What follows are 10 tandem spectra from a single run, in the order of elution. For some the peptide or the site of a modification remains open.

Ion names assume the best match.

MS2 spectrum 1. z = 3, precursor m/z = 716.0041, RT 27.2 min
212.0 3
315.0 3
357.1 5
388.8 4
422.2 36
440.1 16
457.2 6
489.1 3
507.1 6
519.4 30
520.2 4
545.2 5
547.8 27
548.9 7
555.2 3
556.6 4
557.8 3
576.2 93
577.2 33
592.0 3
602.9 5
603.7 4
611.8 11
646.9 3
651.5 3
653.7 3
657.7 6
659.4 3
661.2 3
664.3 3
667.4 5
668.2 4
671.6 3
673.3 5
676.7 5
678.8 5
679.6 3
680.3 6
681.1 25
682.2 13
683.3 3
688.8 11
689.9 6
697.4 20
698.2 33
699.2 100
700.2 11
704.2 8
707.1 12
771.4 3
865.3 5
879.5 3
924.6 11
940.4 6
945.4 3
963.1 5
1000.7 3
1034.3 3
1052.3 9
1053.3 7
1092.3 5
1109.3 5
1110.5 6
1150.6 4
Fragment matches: 519.4 (y11^2); 545.2 (y6); 547.8 (y12^2); 555.2 (b13^2); 611.8 (y13^2); 664.3 (b8-18); 673.3 (y7); 688.8 (b16^2); 879.5 (b20^2); 924.6 (y20^2); 940.4 (y10); 1052.3 (b12); 1053.3 (b12 13C); 1109.3 (b13)
Candidates, best first:
1) GAP[Oxidation]GPDGNNGAQGPP[Oxidation]GPQGVQGGK	0.35
2) other	0.65

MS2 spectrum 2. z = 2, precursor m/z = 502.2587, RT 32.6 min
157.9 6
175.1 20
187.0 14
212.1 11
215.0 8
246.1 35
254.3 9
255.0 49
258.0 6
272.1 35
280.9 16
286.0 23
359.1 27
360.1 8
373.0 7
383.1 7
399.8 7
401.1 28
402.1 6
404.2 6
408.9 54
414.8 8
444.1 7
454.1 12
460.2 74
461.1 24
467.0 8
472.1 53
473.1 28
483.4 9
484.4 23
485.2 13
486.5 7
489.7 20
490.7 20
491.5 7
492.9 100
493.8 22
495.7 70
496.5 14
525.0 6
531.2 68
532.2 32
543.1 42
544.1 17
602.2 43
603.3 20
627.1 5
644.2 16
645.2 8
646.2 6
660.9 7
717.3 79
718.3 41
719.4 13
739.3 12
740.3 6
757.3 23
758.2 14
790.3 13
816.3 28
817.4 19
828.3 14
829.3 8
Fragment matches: 157.9 (y1-17); 175.1 (y1); 187.0 (b2); 246.1 (y2); 258.0 (a3); 286.0 (b3); 359.1 (y3); 360.1 (y3 13C); 373.0 (a4); 383.1 (b4-18); 401.1 (b4); 402.1 (b4 13C); 408.9 (y8^2); 444.1 (a5); 454.1 (b5-18); 460.2 (y4); 461.1 (y4 13C); 472.1 (b5); 492.9 (parent-18^2); 525.0 (b6-18); 531.2 (y5); 532.2 (y5 13C); 543.1 (b6); 544.1 (b6 13C); 602.2 (y6); 603.3 (y6 13C); 644.2 (b7); 645.2 (b7 13C); 717.3 (y7); 718.3 (y7 13C); 739.3 (b8-18); 740.3 (b8-18 13C); 757.3 (b8); 758.2 (b8 13C); 816.3 (y8); 817.4 (y8 13C); 828.3 (b9); 829.3 (b9 13C)
Candidates, best first:
1) ADVDAATLAR picked at isotope +1	0.90
Matched intensity: 70% | Bonds covered: 8 of 9

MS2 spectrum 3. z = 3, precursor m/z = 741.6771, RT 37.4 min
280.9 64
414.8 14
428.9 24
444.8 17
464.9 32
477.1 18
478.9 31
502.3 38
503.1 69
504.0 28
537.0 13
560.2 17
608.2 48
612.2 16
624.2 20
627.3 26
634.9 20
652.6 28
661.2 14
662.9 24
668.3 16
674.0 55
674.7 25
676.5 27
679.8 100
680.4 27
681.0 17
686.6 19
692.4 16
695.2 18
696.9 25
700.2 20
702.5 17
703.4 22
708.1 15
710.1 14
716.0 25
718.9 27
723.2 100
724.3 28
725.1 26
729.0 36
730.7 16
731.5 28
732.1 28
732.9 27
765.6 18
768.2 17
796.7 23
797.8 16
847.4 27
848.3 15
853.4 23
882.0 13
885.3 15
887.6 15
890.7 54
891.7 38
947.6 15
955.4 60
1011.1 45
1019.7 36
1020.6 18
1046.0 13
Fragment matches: 503.1 (y4); 504.0 (y4 13C); 668.3 (b12^2); 674.0 (y11^2); 731.5 (y12^2); 796.7 (b14^2 or y13^2); 847.4 (y14^2); 887.6 (y7); 890.7 (y15^2); 955.4 (y16^2); 1019.7 (y17^2)
Candidates, best first:
1) LAQESTMDTENDKQQLNEK picked at isotope +1	0.90
Matched intensity: 23% | Bonds covered: 8 of 18

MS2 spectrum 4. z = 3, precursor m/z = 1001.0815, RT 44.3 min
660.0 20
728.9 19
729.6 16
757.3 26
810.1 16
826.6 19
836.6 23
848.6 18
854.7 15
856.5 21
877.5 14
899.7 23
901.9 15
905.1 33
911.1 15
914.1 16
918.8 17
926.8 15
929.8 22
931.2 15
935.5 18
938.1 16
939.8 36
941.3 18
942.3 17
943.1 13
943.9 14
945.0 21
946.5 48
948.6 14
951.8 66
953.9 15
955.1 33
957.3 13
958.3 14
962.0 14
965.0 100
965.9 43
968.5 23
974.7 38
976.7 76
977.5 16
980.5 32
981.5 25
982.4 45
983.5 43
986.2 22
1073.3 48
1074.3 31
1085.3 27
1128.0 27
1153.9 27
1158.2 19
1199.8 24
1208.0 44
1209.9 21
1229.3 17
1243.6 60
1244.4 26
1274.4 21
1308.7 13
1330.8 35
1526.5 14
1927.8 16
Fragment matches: 728.9 (b13-18^2); 757.3 (y6); 968.5 (y8-18); 986.2 (y8); 1073.3 (y9); 1074.3 (y9 13C); 1128.0 (y20^2); 1208.0 (y21^2); 1243.6 (y22^2); 1330.8 (y12); 1927.8 (b18)
Candidates, best first:
1) LGNTEAC[Carbamidomethyl]SPC[Carbamidomethyl]HC[Carbamidomethyl]SPVGSLSTQC[Carbamidomethyl]DSYGR picked at isotope +1	0.55
2) LGN[Deamidated]TEAC[Carbamidomethyl]SPC[Carbamidomethyl]HC[Carbamidomethyl]SPVGSLSTQC[Carbamidomethyl]DSYGR	0.30
3) other	0.15
Deamidation and a 13C precursor both add about 1 Da.

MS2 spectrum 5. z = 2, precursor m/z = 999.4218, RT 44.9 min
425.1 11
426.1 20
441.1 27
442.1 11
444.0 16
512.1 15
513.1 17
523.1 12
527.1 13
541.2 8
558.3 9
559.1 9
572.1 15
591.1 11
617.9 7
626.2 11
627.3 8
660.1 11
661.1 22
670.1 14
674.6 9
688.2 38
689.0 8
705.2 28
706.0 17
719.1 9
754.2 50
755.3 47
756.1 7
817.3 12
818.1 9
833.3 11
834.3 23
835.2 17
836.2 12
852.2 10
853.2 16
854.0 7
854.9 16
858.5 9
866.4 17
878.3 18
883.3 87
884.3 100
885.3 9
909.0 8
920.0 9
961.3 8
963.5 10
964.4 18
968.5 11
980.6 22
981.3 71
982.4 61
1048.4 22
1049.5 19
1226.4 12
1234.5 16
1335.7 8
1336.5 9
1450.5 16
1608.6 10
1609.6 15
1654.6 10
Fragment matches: 426.1 (y4-18); 444.0 (y4); 541.2 (y5-18); 559.1 (y5); 617.9 (y10^2); 833.3 (y7); 961.3 (y8); 1048.4 (y9); 1234.5 (y10); 1335.7 (y11); 1450.5 (y12); 1608.6 (y14); 1654.6 (b14)
Candidates, best first:
1) C[Carbamidomethyl]EVGTDTWSQC[Carbamidomethyl]NDTPVK picked at isotope +1	0.70
2) other	0.30

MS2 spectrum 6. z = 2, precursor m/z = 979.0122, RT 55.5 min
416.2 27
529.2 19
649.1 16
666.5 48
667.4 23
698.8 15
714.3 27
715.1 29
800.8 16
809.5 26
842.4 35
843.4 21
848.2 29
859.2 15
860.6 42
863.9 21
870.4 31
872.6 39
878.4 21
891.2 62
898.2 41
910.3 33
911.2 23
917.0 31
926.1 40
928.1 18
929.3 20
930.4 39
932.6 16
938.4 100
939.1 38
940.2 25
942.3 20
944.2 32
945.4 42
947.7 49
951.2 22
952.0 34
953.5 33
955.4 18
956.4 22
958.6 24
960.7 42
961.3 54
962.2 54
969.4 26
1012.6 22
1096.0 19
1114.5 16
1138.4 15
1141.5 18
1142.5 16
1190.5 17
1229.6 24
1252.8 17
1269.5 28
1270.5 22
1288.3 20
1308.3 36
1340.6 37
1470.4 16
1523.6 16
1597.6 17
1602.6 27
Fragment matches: 416.2 (y4); 529.2 (y5); 714.3 (y7); 842.4 (y8); 843.4 (y8 13C); 878.4 (y17^2); 944.2 (b9); 955.4 (y9); 969.4 (parent-18^2); 1012.6 (y10); 1114.5 (b11); 1141.5 (y11); 1142.5 (y11 13C); 1269.5 (y12); 1270.5 (y12 13C); 1340.6 (y13); 1523.6 (b15-17); 1597.6 (b16 or y15)
Candidates, best first:
1) VTGTQEAQEGLQGQLGALR picked at isotope +1	0.90
Matched intensity: 23% | Bonds covered: 10 of 18

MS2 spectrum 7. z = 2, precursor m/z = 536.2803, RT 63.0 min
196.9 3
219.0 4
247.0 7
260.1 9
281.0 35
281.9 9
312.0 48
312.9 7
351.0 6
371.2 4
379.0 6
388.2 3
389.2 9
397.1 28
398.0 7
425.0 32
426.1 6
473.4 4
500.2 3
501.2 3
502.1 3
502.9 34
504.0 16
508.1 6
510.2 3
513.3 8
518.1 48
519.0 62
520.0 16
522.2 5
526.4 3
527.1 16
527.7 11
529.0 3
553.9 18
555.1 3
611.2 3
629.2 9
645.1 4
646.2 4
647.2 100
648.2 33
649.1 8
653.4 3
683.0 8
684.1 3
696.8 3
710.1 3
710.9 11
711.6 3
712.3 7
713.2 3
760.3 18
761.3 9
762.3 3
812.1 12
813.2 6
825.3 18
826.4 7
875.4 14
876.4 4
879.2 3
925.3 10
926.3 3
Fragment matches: 196.9 (b2); 260.1 (y2); 312.0 (b3); 371.2 (y3-18); 389.2 (y3); 500.2 (y4-18); 518.1 (y4); 527.1 (parent-18^2); 553.9 (b5); 555.1 (b5 13C); 760.3 (y6); 761.3 (y6 13C); 812.1 (b7); 813.2 (b7 13C); 875.4 (y7); 876.4 (y7 13C); 925.3 (b8); 926.3 (b8 13C)
Candidates, best first:
1) VPDEIEEIK	0.55
2) VPDIEEEIK	0.40
Two adjacent residues could be the other way round.

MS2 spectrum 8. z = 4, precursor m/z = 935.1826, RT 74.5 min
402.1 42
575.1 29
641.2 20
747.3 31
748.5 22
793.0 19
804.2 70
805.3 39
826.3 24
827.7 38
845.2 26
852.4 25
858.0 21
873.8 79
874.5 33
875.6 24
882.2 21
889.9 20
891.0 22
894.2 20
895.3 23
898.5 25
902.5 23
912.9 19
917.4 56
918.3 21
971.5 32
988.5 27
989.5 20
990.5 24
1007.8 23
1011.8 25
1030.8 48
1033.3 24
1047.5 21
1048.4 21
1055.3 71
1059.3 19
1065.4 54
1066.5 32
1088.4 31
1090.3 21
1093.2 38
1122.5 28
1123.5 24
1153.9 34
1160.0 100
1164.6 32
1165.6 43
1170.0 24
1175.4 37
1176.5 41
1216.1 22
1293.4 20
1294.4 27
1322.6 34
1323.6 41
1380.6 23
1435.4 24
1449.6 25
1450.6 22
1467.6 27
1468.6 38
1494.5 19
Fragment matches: 641.2 (y5); 826.3 (y7); 852.4 (b21^3 or b8-17); 891.0 (b22^3); 895.3 (y22^3); 971.5 (b24^3); 1011.8 (y17^2); 1030.8 (b17^2); 1033.3 (b26^3); 1055.3 (b9); 1093.2 (y27^3); 1160.0 (b19^2 or y29^3); 1165.6 (y19^2); 1216.1 (y20^2); 1380.6 (a12); 1435.4 (y23^2)
Candidates, best first:
1) FIEALGHTWHDTC[Carbamidomethyl]FIC[Carbamidomethyl]AVC[Carbamidomethyl]HVN[Deamidated]LEGQPFYSK	0.35
2) FIEALGHTWHDTC[Carbamidomethyl]FIC[Carbamidomethyl]AVC[Carbamidomethyl]HVNLEGQPFYSK picked at isotope +1	0.35
3) FIEALGHTWHDTC[Carbamidomethyl]FIC[Carbamidomethyl]AVC[Carbamidomethyl]HVNLEGQ[Deamidated]PFYSK	0.20

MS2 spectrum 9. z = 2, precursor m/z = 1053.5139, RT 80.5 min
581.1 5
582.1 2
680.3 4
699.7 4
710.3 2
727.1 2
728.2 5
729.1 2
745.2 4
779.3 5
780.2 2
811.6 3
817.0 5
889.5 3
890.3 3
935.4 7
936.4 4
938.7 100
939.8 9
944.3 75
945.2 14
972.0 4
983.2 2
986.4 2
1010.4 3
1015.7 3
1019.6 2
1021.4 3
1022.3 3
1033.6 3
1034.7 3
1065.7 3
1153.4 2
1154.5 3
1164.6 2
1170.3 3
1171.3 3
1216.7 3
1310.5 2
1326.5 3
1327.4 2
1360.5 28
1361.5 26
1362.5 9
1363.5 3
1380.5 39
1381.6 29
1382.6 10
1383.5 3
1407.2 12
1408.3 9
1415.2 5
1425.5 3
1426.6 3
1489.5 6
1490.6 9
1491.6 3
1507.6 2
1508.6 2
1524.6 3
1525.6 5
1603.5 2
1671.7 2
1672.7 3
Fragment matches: 581.1 (y5); 582.1 (y5 13C); 680.3 (y6); 728.2 (b7-17); 729.1 (b7-17 13C); 745.2 (b7); 779.3 (y7); 780.2 (y7 13C); 935.4 (y9); 936.4 (y9 13C); 1153.4 (b11-18); 1154.5 (b11-17); 1171.3 (b11); 1310.5 (b13-17); 1426.6 (b14); 1490.6 (y14); 1491.6 (y14 13C); 1507.6 (b15-18); 1525.6 (b15); 1672.7 (b16)
Candidates, best first:
1) GMSLNLEPDN[Deamidated]VGVVVFGN[Deamidated]DK	0.65
2) GMSLN[Deamidated]LEPDNVGVVVFGN[Deamidated]DK	0.10
3) other	0.25
Localization is not certain.

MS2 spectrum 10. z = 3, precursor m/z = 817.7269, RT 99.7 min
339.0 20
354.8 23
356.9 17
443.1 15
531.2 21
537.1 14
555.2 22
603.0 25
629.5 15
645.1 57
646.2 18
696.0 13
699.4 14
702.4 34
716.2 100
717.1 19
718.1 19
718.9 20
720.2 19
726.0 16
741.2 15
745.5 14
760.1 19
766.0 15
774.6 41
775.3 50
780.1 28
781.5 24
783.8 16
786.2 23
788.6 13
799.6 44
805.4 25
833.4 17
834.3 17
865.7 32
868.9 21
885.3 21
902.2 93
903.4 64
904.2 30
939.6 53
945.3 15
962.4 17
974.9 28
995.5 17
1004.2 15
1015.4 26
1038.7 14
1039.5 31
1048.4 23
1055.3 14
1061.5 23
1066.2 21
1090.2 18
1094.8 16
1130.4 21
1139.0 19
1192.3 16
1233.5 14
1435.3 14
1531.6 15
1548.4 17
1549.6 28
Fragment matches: 339.0 (b3-18); 356.9 (b3); 531.2 (y4); 555.2 (b5-18); 645.1 (y5); 646.2 (y5 13C); 716.2 (y6); 717.1 (y6 13C); 720.2 (b6); 766.0 (b13-18^2); 775.3 (b13^2); 833.4 (b7); 865.7 (y14^2); 885.3 (y7-17); 902.2 (y7); 939.6 (y15^2); 945.3 (b8-17); 962.4 (b8); 1004.2 (y16^2); 1015.4 (y8); 1061.5 (b9); 1192.3 (b10); 1435.3 (b12); 1548.4 (b13)
Candidates, best first:
1) EVQSEFIEVMNEIWANDQIR picked at isotope +1	0.85
2) other	0.15
Matched intensity: 45% | Bonds covered: 13 of 19

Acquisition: The peptides come from proteins digested with trypsin. Fragmentation mode: CID. The fragment scans are low resolution (about ±0.5 m/z).